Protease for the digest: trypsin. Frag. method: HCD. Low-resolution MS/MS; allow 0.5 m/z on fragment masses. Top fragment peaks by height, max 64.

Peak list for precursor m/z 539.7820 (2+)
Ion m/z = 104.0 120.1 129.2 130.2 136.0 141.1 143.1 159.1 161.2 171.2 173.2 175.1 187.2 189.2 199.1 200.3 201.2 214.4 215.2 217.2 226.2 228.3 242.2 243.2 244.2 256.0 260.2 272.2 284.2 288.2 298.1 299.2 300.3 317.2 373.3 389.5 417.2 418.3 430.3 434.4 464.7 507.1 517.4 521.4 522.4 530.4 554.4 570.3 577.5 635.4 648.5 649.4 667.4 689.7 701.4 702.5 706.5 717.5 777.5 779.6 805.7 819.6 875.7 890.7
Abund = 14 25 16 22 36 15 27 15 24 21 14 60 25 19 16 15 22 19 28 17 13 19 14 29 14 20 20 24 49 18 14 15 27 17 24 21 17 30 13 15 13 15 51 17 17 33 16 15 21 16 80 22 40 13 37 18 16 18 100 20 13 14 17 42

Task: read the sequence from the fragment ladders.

The 2+ precursor at m/z 539.7820 corresponds to a neutral mass of 1077.549 Da.

Reading from the C-terminal end, the y series starts at water plus a proton (19.018):
y1 175.1: +156.1 = R
y3 317.2: +142.1 = possibly A + A
y4 418.3: +101.1 = T
y5 517.4: +99.1 = V
y6 648.5: +131.1 = M
y7 777.5: +129.0 = E
y8 890.7: +113.2 = L/I
From the last y ion to the whole peptide (MH+): 187.9 = possibly G + M, or S + T (order not shown)

Together the steps give {187.9}LEMVT{142.1}R, with each open stretch written as its mass. I and L are not distinguished.

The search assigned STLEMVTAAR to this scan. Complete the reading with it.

Gap 187.9 -> ST (188.080)
Gap 142.1 -> AA (142.074)
Total: 1077.549 Da calculated, 1077.549 Da from the precursor.

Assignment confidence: 99%
What each peak is: 777.5 is y7 | 648.5 is y6 | 175.1 is y1 | 517.4 is y5 | 284.2 is b3-H2O | 890.7 is y8 | 530.4 is precursor-H2O++ | 418.3 is y4 | 161.2 is a2 | 649.4 is y6 iso1 | 389.5 is y7++ | 171.2 is b2-H2O | 189.2 is b2 | 228.3 is y2-H2O | 317.2 is y3 | 104.0 is immonium M